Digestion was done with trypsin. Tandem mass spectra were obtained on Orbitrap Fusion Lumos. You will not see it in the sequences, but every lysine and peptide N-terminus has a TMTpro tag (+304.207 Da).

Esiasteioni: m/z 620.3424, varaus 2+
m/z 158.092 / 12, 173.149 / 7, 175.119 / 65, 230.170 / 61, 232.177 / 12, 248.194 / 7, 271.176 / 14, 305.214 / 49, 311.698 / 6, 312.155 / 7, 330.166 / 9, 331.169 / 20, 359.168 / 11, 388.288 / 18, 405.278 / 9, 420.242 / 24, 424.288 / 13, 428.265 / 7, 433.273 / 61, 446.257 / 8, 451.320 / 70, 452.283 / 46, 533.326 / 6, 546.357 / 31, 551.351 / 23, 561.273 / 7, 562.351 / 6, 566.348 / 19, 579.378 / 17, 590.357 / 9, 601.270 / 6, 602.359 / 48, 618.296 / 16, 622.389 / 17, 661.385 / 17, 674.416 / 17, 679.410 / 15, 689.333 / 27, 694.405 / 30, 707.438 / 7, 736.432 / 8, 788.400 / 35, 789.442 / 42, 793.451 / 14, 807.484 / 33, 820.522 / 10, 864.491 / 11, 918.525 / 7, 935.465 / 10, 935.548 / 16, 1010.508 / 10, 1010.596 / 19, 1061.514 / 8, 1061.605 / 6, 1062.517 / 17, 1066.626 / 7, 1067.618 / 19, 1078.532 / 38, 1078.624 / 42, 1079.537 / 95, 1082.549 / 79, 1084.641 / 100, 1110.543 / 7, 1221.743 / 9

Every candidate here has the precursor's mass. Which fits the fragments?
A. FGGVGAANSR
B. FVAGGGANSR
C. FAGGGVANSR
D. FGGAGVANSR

Answer: B
Per candidate, the matched b and y ions number 5 for A, 12 for B, 5 for C and 5 for D.

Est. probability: 99%
Peak labels:
| m/z | ion |
|---|---|
| 175.119 | y1 |
| 561.273 | y6 |
| 618.296 | y7 |
| 689.333 | y8 |
| 788.400 | y9 |
| 452.283 | b1 |
| 551.351 | b2 |
| 622.389 | b3 |
| 679.410 | b4 |
| 736.432 | b5 |
| 793.451 | b6 |
| 864.491 | b7 |
| 158.092 | y1-NH3 |
| 359.168 | y3-NH3 |
| 601.270 | y7-NH3 |
| 424.288 | a1 |
| 305.214 | whole tag |